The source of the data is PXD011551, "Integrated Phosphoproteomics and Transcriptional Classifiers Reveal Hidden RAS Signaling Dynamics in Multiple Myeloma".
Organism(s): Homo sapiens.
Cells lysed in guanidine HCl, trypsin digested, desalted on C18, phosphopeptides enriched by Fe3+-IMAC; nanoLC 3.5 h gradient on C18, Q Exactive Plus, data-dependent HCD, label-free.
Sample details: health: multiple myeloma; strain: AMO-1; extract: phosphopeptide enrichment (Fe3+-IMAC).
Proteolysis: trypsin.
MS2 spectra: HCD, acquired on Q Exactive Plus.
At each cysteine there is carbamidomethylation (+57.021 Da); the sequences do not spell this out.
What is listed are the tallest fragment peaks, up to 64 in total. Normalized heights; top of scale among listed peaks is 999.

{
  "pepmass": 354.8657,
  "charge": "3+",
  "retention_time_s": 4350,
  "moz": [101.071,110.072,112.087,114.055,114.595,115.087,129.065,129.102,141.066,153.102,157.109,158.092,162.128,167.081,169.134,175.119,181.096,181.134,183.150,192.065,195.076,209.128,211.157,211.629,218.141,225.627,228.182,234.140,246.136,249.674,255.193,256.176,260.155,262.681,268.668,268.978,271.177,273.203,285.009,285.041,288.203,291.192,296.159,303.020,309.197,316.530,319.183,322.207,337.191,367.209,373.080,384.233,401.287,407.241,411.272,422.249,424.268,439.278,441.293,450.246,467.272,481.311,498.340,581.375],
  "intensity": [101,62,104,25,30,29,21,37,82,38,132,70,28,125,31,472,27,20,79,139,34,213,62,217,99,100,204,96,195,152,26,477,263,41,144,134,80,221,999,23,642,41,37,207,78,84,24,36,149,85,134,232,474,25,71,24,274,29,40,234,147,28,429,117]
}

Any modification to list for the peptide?
Yes, it bears phosphorylation on T4.

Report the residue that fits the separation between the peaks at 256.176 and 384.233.
That is a gap of 128.057, so it matches glutamine (Q) (residue mass 128.059).

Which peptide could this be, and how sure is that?
1. RVQT[+79.9663]PLLR: 99%

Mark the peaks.
175.119 y1
288.203 y2
401.287 y3
498.340 y4
249.674 y4^2
256.176 b2
384.233 b3
157.109 y1-H2O
158.092 y1-NH3
271.177 y2-NH3
481.311 y4-NH3
581.375 y5-H3PO4
291.192 y5-H3PO4^2
367.209 b3-NH3
467.272 b4-H3PO4
234.140 b4-H3PO4^2
228.182 a2
322.207 prec-H3PO4^3
101.071 immonium Q
112.087 immonium R-NH3

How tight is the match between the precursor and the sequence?
m/z (calc) = 354.8655; error = +0.6 ppm.